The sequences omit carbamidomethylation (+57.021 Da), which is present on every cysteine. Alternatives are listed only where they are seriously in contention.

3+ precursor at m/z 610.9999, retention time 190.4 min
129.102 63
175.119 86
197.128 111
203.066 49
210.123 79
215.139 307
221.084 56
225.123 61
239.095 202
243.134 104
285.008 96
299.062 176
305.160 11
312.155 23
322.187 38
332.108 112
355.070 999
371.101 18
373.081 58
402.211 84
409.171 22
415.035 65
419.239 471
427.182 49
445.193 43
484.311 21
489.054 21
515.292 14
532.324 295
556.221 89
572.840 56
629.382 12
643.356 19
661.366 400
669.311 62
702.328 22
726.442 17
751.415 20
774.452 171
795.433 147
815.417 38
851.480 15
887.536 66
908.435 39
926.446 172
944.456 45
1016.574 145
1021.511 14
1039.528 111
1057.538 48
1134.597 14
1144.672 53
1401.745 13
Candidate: ELSDELKELLELPFR
Estimated confidence: almost certain, 99%
Modifications: none; Molecular formula: C83H135N19O27; Calculated mass: 1829.9775 Da; Backbone bonds with an ion: 14 of 14; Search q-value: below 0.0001; Measured neutral mass: 1829.978 Da; Order not fixed by the main ion series: none
Ions assigned: 175.119 y1, 203.066 internal SD, 210.123 y3^2, 215.139 a2, 225.123 b2-H2O, 243.134 b2, 305.160 y2-NH3, 312.155 b3-H2O, 322.187 y2, 332.108 internal SDE, 402.211 y3-NH3, 419.239 y3, 427.182 b4-H2O, 445.193 b4, 484.311 internal LKEL, 515.292 y4-NH3, 532.324 y4, 556.221 b5-H2O, 572.840 y9^2, 629.382 y10^2, 643.356 y5-H2O, 661.366 y5, 669.311 b6-H2O, 751.415 y12^2, 774.452 y6, 815.417 b7, 851.480 y14^2, 887.536 y7, 926.446 b8-H2O, 944.456 b8, 1016.574 y8, 1039.528 b9-H2O, 1057.538 b9, 1144.672 y9

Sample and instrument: The sample analysed here came from Caenorhabditis elegans. Sample details: material: whole worms; extract: tryptic digest of worm lysate. Protease used: trypsin. For these measurements the instrument was Q Exactive.